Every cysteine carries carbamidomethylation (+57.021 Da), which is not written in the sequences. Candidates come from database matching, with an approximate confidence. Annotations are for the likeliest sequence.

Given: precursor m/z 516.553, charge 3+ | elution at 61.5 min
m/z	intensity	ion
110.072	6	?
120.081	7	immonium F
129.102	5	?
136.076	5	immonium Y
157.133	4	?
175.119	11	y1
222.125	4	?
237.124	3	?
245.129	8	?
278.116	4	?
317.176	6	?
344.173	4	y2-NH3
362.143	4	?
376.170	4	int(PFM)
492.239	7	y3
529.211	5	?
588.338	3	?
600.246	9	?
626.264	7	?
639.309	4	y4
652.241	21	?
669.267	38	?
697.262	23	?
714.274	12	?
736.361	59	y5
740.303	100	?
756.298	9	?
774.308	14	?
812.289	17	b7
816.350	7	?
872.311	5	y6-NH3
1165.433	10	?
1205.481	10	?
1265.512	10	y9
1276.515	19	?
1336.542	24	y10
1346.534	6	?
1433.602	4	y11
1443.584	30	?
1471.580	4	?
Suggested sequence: NPAVYNDPFMWR and a calcium ion in place of two protons (+37.947 Da), position not fixed by the fragments
P(correct): 0.90
Lower-ranked matches: none
Observed mass: 1546.637 Da

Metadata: Proteolysis: trypsin. Spectrometer: Q Exactive.